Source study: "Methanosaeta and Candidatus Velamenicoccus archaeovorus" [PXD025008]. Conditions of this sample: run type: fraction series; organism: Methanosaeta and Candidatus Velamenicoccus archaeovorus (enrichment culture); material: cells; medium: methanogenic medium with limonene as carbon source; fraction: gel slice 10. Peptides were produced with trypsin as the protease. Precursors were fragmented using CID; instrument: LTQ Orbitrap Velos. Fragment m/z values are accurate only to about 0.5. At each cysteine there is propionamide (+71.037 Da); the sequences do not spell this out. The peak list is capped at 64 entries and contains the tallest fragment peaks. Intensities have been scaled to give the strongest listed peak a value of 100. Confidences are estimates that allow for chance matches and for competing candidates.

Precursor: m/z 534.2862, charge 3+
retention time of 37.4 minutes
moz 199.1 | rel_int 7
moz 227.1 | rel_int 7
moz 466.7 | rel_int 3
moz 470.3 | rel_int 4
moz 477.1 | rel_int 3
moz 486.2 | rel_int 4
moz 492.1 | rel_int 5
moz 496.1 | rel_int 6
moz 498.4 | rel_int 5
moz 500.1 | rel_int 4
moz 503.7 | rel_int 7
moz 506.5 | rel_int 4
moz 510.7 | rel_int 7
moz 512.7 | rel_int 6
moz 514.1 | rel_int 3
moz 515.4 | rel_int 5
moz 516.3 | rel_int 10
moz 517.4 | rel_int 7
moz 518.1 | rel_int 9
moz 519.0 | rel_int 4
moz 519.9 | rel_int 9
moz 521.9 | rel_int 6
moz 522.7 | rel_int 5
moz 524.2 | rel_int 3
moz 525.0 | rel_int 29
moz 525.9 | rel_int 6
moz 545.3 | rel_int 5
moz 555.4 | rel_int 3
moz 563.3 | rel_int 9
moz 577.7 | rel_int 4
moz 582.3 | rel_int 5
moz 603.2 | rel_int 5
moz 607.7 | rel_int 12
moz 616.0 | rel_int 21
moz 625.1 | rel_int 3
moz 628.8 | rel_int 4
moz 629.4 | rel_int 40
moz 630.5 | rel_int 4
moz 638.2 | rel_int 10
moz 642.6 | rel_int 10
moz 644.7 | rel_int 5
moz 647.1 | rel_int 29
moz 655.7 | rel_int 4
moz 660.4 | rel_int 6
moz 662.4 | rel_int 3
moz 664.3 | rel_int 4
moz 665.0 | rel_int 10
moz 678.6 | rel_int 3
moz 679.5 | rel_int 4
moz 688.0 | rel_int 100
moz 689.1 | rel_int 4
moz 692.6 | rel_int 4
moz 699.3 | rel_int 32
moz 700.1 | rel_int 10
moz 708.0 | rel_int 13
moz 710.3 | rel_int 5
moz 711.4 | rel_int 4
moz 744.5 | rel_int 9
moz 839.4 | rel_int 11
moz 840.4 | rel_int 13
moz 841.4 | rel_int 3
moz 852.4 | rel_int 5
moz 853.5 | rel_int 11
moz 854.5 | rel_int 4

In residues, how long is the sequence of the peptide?
A total of 15 residues.

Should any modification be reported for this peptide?
Yes. Modification entry: oxidation on M12.

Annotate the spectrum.
227.1 b2 | 492.1 y4 | 519.9 b10^2 | 563.3 y5 | 662.4 y6 | 688.0 y13^2 | 744.5 y14^2

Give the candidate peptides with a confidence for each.
IIDARPSDAVAM(+15.99)AVR 99%